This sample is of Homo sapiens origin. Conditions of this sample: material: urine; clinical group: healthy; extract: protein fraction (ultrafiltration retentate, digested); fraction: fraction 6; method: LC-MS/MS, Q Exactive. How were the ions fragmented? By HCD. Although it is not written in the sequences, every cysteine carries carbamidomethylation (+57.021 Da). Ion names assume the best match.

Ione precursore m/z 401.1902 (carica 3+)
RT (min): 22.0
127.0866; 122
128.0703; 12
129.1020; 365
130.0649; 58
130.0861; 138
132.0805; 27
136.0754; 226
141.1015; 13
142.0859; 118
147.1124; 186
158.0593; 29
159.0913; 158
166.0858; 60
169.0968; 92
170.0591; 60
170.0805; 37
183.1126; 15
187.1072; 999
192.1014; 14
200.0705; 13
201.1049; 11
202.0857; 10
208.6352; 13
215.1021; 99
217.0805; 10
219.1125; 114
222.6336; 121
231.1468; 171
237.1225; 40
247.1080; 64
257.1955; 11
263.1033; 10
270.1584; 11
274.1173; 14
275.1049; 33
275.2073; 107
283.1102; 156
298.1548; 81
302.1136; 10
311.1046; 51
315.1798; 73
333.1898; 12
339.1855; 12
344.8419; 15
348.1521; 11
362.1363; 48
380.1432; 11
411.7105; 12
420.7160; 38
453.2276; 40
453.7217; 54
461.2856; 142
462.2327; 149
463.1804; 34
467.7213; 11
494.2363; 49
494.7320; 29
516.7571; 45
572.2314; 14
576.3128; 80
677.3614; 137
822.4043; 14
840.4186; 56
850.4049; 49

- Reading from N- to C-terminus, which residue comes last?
  Lysine (K)

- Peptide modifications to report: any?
  Yes, report oxidation on M3.

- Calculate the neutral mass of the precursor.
  1200.549 Da [(m/z − 1.00728) × 3].

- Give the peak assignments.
  129.1020	y1-H2O
130.0861	y1-NH3
136.0754	imm Y
147.1124	y1
159.0913	imm W
187.1072	a2
215.1021	b2
217.0805	internal TD
222.6336	y3-NH3++
231.1468	y3++
257.1955	y2-H2O
274.1173	internal DW-CO
275.2073	y2
283.1102	internal M(ox)Y-CO
302.1136	internal DW
311.1046	internal M(ox)Y
315.1798	internal WK
339.1855	y5++
362.1363	b3
380.1432	internal YTD
411.7105	y6-H2O++
420.7160	y6++
461.2856	y3
462.2327	y7-CH4SO++
494.2363	y7++
576.3128	y4
677.3614	y5
840.4186	y6

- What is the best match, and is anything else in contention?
  - DVM(ox)YTDWKK, confident, 99%

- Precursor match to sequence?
  Calc. m/z 401.1901, error +0.2 ppm.

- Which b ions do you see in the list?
  b2 and b3.

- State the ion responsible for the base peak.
  The signal at m/z 187.1072 is annotated a2: the first 2 residues (DV), charge 1+, minus CO.

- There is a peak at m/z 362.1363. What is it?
  The peak at m/z 362.1363 is b3: the first 3 residues (DVM), charge 1+.